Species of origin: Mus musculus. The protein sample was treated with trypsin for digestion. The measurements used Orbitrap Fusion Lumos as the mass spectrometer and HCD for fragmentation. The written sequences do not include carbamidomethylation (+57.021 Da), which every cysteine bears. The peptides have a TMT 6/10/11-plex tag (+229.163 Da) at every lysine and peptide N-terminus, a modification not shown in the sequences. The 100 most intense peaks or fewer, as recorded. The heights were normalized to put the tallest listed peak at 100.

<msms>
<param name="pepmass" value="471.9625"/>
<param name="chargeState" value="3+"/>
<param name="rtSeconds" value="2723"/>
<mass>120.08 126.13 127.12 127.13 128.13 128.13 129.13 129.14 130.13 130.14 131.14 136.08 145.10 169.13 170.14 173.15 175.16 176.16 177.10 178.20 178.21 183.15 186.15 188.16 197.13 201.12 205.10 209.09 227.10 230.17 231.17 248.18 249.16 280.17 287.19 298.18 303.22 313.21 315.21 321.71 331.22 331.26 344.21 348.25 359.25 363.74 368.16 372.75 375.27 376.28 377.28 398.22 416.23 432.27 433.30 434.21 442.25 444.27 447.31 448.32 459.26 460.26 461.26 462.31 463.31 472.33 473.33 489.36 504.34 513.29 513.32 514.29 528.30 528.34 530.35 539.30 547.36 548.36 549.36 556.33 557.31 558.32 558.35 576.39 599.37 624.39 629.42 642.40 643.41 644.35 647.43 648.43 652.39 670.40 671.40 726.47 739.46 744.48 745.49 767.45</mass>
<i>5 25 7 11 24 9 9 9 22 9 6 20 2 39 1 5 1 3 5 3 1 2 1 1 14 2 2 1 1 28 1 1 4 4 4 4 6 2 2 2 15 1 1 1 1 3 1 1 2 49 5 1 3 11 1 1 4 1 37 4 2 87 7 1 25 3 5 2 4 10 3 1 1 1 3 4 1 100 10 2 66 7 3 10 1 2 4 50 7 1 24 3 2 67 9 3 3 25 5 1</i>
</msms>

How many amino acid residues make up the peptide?
It contains 9 residues.

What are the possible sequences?
TEPIPVTAK
Match confidence: very strong

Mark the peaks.
126.13 (reporter ion); 127.12 (reporter ion); 127.13 (reporter ion); 128.13 (reporter ion); 128.13 (reporter ion); 129.13 (reporter ion); 129.14 (reporter ion); 130.13 (reporter ion); 130.14 (reporter ion); 131.14 (reporter ion); 169.13 (internal PV-CO); 170.14 (internal PV-CO isotope); 197.13 (internal PV); 201.12 (internal VT); 209.09 (internal EP-H2O); 227.10 (internal EP); 230.17 (intact tag); 231.17 (intact tag isotope); 280.17 (internal PVT-H2O); 298.18 (internal PVT); 303.22 (a1); 315.21 (y4-H2O++); 331.22 (b1); 359.25 (y1-NH3); 363.74 (y5-H2O++); 372.75 (y5++); 376.28 (y1); 377.28 (y1 isotope); 432.27 (a2); 442.25 (b2-H2O); 447.31 (y2); 448.32 (y2 isotope); 460.26 (b2); 461.26 (b2 isotope); 530.35 (y3-H2O); 539.30 (b3-H2O); 548.36 (y3); 549.36 (y3 isotope); 557.31 (b3); 558.32 (b3 isotope); 629.42 (y4-H2O); 642.40 (a4); 643.41 (a4 isotope); 647.43 (y4); 648.43 (y4 isotope); 652.39 (b4-H2O); 670.40 (b4); 671.40 (b4 isotope); 726.47 (y5-H2O); 739.46 (a5); 744.48 (y5); 745.49 (y5 isotope); 767.45 (b5)

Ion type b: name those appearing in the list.
b1, b2, b3, b4 and b5.

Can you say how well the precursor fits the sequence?
Expected m/z 471.9621; deviation +0.9 ppm.

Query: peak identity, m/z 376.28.
Ion y1 is the peak at m/z 376.28: the last residue (K), charge 1+.

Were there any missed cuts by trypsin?
No missed sites.